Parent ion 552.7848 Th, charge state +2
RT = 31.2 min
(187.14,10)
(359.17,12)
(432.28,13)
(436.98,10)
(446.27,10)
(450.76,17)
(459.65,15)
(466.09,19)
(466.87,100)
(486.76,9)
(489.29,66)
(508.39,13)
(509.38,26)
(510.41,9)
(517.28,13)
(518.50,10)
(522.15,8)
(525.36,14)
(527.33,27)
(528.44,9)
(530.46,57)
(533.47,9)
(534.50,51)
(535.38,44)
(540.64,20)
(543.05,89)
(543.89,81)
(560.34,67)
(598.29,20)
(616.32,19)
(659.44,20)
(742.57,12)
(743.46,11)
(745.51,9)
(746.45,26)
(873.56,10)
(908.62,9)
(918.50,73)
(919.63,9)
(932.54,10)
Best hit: SVGN(deam)SVAGTVGR
Probability correct: 0.98
Runners-up: none
PTMs: deamidation on N4; Calculated mass: 1103.5571 Da; Precursor mass error: -1.9 ppm; Matched intensity: 41%; Source protein: Helicase HerA-like C-terminal domain-containing protein (SAMN02745229_01983, A0A1M5Z3N8); Neutral mass: 1103.555 Da; Stretches of unproven order: G3-N4, T9-V10, G11-R12
Explained peaks:
(187.14,10) [b_2]
(359.17,12) [b_4]
(432.28,13) [y_4]
(436.98,10) [unknown]
(446.27,10) [b_5]
(450.76,17) [unknown]
(459.65,15) [unknown]
(466.09,19) [unknown]
(466.87,100) [unknown]
(486.76,9) [unknown]
(489.29,66) [y_5]
(508.39,13) [unknown]
(509.38,26) [y_11²⁺]
(510.41,9) [unknown]
(517.28,13) [a_6]
(518.50,10) [unknown]
(522.15,8) [unknown]
(525.36,14) [unknown]
(527.33,27) [b_6-H2O]
(528.44,9) [b_6-H2O+i]
(530.46,57) [unknown]
(533.47,9) [unknown]
(534.50,51) [unknown]
(535.38,44) [unknown]
(540.64,20) [unknown]
(543.05,89) [unknown]
(543.89,81) [unknown]
(560.34,67) [y_6]
(598.29,20) [b_7-H2O]
(616.32,19) [b_7]
(659.44,20) [y_7]
(742.57,12) [unknown]
(743.46,11) [unknown]
(745.51,9) [unknown]
(746.45,26) [y_8]
(873.56,10) [b_10]
(908.62,9) [unknown]
(918.50,73) [y_10]
(919.63,9) [y_10+i]
(932.54,10) [unknown]

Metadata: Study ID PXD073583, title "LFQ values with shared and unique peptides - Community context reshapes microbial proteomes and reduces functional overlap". Sample conditions: medium: YCFA medium. Enzyme: trypsin. Fragmentation type: CID. MS2 resolution: low (0.5 m/z tolerance).